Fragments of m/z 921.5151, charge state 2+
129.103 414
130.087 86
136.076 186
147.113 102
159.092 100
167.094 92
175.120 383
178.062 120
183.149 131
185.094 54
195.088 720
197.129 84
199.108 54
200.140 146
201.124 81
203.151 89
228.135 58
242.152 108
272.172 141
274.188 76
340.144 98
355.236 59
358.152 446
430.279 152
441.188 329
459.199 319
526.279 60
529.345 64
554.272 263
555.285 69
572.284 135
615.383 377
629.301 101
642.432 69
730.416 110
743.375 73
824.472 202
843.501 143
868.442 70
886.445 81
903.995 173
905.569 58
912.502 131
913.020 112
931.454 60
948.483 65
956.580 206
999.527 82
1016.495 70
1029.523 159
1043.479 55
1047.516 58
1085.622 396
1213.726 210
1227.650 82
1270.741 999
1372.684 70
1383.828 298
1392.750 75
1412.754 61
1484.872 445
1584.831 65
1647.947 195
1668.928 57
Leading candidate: GHYTIGKEIIDLVLDR
Reliability: high
PTMs: none
Elemental formula: C83H136N22O25
Calculated monoisotopic mass: 1841.0047 Da
Precursor mass error: +5.9 ppm
Matched intensity: 67%
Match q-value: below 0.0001
Neutral mass: 1841.016 Da
Residues whose order the peaks leave open: G1-H2, L12-D15
Annotated peaks: 1270.741 -> y11+, 195.088 -> b2+, 358.152 -> b3+, 1484.872 -> y13+, 1085.622 -> y9+, 175.120 -> y1+, 615.383 -> y5+, 441.188 -> b4-H2O+, 459.199 -> b4+, 1383.828 -> y12+, 554.272 -> b5-H2O+, 1213.726 -> y10+, 956.580 -> y8+, 824.472 -> y14++, 1647.947 -> y14+, 136.076 -> Imm-Y, 843.501 -> y7+, 572.284 -> b5+, 912.502 -> precursor-H2O++, 730.416 -> y6+, 629.301 -> b6+, 340.144 -> b3-H2O+, 167.094 -> a2+, 999.527 -> b9+, 1227.650 -> b11+, 886.445 -> b8+, 868.442 -> b8-H2O+

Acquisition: Organism of origin: Homo sapiens. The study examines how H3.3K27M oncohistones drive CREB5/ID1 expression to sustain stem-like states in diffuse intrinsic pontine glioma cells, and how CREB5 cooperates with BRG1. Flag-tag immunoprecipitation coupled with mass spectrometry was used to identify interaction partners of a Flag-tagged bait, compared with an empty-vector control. Sample conditions: material: anti-Flag immunoprecipitate from whole-cell lysate; extract: Flag affinity pull-down, SDS-PAGE gel bands. Proteolytic enzyme: trypsin. Instrument: Q Exactive HF (fragmentation by HCD).